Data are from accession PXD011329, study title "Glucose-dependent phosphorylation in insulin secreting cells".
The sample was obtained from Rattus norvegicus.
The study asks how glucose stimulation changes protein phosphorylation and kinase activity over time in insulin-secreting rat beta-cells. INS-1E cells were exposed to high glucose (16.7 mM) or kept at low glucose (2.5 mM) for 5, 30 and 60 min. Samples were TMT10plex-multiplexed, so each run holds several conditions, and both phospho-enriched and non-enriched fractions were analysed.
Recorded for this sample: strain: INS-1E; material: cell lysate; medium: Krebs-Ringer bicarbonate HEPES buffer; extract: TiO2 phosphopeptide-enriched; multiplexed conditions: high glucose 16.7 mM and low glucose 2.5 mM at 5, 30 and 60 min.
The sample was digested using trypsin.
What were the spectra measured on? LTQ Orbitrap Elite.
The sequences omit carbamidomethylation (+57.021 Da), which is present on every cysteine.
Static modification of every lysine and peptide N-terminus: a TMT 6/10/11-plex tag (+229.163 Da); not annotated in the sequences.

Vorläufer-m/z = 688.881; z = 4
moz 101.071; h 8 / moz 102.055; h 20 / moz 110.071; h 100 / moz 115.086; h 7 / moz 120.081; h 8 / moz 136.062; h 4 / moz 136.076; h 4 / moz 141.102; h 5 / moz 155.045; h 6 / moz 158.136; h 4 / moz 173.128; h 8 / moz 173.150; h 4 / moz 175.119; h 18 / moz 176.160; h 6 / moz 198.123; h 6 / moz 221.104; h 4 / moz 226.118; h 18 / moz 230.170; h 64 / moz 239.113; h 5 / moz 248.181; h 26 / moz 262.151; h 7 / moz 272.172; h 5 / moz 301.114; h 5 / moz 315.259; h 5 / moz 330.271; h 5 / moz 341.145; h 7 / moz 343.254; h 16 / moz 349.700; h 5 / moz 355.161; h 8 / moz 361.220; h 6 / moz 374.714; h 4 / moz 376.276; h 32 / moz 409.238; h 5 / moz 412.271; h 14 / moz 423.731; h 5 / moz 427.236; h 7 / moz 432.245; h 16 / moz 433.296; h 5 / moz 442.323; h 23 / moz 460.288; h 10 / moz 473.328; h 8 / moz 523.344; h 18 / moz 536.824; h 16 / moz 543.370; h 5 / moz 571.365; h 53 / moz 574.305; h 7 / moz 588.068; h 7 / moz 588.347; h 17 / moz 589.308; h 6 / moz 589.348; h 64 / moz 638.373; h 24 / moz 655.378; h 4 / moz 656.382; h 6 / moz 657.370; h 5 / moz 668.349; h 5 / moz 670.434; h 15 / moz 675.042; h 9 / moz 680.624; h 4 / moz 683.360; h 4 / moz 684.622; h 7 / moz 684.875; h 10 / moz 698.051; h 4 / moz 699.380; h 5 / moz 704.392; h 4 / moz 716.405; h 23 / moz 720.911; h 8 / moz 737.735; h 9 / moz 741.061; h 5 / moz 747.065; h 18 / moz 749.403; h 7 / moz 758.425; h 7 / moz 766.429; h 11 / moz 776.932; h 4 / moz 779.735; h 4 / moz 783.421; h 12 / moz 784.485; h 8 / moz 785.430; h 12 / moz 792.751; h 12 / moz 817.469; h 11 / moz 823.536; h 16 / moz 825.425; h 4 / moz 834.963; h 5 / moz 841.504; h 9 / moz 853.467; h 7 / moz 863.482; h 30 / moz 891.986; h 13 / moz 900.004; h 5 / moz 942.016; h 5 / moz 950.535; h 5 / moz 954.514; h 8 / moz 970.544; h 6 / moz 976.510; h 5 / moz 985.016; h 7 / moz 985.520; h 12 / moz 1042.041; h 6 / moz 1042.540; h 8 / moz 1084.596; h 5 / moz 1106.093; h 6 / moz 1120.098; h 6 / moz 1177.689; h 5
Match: LVEVNGENVEKETHQQVVSR
Confidence: 99%
Share of listed intensity explained: 47%; Bonds covered: 18 of 19; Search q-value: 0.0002; Protein's organism: Rattus norvegicus
Labelled peaks: {"101.07": "immonium Q", "102.06": "immonium E", "110.07": "immonium H", "175.12": "y1", "230.17": "whole tag", "262.15": "y2", "301.11": "internal NGE", "315.26": "a1", "343.25": "b1", "349.70": "y6-18(2+)", "361.22": "y3", "427.24": "y7(2+)", "442.32": "b2", "460.29": "y4", "543.37": "a3", "571.37": "b3", "588.35": "y5", "670.43": "b4", "684.62": "p-17(4+)", "684.88": "p-17(4+) 13C", "699.38": "y6-17", "716.41": "y6", "720.91": "y10(2+)", "785.43": "y11(2+)", "834.96": "y12(2+)", "841.50": "b6", "853.47": "y7", "891.99": "y13(2+)", "900.00": "b12(2+)", "942.02": "b13-17(2+)", "954.51": "y8", "970.54": "b7", "976.51": "y15-17(2+)", "985.02": "y15(2+)", "985.52": "y15(2+) 13C", "1042.04": "y16(2+)", "1042.54": "y16(2+) 13C"}